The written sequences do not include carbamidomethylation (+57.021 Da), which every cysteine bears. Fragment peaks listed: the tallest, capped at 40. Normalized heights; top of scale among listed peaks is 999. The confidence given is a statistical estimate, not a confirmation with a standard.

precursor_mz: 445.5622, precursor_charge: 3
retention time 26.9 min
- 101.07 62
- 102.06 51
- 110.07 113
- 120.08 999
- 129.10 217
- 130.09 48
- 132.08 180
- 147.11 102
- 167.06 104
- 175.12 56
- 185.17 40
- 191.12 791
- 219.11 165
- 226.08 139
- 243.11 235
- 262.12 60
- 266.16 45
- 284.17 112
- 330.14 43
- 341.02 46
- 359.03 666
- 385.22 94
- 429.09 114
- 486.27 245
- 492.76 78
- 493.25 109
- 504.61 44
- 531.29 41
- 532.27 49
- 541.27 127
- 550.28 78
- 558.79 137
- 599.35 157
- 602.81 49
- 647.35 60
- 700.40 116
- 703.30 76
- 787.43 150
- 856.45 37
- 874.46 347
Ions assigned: 147.11 = y1, 284.17 = y2, 385.22 = y3, 486.27 = y4, 599.35 = y5, 700.40 = y6, 787.43 = y7, 874.46 = y8, 558.79 = y10++, 219.11 = b2, 129.10 = y1-H2O, 130.09 = y1-NH3, 266.16 = y2-H2O, 856.45 = y8-H2O, 492.76 = y9-H2O++, 493.25 = y9-NH3++, 550.28 = y10-NH3++, 191.12 = a2, 243.11 = internal-NQ, 262.12 = internal-FN, 330.14 = internal-NQS, 101.07 = immonium Q, 110.07 = immonium H, 120.08 = immonium F
Peptide: AFNQSSTLTTHK (0.99)
Mods: none; Molecular formula: C57H91N17O20; Theoretical neutral mass: 1333.6626 Da; Explained intensity: 71%; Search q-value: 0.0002; Order not shown by the fragments: A1-F2, N3-Q4

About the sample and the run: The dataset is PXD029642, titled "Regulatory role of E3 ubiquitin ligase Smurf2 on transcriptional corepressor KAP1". The origin of the sample is Homo sapiens. Recorded for this sample: strain: HEK293T; material: cells; genotype: FLAG-KAP1 overexpression. Protease for the digest: trypsin. Spectra were acquired by HCD fragmentation; the instrument was Q Exactive.